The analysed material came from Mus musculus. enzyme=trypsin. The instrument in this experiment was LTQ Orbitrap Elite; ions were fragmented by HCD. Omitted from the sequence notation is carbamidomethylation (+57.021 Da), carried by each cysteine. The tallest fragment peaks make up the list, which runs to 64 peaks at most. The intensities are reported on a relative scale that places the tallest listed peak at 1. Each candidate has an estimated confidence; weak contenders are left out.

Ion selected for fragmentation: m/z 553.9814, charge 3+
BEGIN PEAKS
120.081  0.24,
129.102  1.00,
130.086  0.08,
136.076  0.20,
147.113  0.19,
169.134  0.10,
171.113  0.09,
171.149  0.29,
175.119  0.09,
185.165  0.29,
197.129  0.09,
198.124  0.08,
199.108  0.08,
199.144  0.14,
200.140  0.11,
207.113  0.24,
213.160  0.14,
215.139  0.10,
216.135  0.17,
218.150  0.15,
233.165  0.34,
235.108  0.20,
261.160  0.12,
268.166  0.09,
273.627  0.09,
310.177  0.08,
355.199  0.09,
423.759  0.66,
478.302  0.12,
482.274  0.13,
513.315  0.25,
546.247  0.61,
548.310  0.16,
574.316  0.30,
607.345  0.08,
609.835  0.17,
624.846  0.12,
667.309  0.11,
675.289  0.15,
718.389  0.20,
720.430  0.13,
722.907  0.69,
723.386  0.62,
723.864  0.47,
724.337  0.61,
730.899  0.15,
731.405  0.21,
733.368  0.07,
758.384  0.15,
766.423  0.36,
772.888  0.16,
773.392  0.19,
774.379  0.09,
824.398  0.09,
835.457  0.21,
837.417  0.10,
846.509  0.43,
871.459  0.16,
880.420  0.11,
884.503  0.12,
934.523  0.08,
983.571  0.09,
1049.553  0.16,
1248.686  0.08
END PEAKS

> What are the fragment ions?
147.113 = y1 +K, 218.150 = y2 +A, 478.302 = y4 +FL, 607.345 = y5 +E, 720.430 = y6 +L, 835.457 = y7 +D, 934.523 = y8 +V, 1049.553 = y9 +D, 1248.686 = y11 +AK, 624.846 = y11 2+, 722.907 = y13 2+ +PV, 482.274 = y13 3+, 766.423 = y14 2+ +S, 216.135 = b2 +KS, 129.102 = y1-H2O, 130.086 = y1-NH3, 200.140 = y2-H2O, 198.124 = b2-H2O, 199.108 = b2-NH3, 355.199 = b7-NH3 2+, 548.310 = p-NH3 3+, 268.166 = internal PVA, 120.081 = immonium F

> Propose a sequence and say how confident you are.
KSPVAKDVDLEFLAK (prob. 0.99)